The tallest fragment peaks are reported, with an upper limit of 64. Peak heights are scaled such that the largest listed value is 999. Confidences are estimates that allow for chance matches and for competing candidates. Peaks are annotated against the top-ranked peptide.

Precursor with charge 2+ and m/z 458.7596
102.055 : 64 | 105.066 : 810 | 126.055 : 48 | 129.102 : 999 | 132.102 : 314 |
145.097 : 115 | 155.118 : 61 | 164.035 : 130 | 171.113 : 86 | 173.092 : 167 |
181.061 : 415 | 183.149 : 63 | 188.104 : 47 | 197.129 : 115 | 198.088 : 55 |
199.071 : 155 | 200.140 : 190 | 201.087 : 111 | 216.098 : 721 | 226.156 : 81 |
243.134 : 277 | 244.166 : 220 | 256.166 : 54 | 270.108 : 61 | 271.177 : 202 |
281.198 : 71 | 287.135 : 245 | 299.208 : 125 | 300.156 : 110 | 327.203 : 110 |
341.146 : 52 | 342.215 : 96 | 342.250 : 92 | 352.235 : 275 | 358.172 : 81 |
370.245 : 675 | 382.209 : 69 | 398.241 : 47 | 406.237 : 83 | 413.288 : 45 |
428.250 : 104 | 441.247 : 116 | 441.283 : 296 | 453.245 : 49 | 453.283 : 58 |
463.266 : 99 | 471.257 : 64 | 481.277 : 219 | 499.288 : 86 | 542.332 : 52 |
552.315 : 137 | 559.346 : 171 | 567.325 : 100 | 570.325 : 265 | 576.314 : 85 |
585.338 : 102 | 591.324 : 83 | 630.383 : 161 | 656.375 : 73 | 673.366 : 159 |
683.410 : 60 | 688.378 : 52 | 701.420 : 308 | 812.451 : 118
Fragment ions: 132.102 [y1], 559.346 [y5], 630.383 [y6], 701.420 [y7], 216.098 [b2], 287.135 [b3], 358.172 [b4], 585.338 [b6], 656.375 [b7], 243.134 [y2-H2O], 683.410 [y7-H2O], 812.451 [y8-NH3], 406.237 [y8-H2O^2], 198.088 [b2-H2O], 199.071 [b2-NH3], 270.108 [b3-NH3], 341.146 [b4-NH3], 567.325 [b6-H2O], 188.104 [a2], 271.177 [int(AAK)], 299.208 [int(AKV)], 300.156 [int(VAE)], 370.245 [int(AAKV)], 428.250 [int(KVAE)], 102.055 [E immonium]
Match: SQAAKVAEL (confident, 99%)
Modified residues: none
Monoisotopic mass: 915.5025 Da
Error: +2.3 ppm
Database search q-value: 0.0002
Protein match: Dynactin subunit 2 (DCTN2, Q13561)
Residues: 219-227
Organism: Homo sapiens
Precursor neutral mass: 915.505 Da

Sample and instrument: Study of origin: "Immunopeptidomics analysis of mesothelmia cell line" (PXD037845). Material from Homo sapiens was analysed. The samples were not digested with a protease. Note that the instrument was Orbitrap Fusion.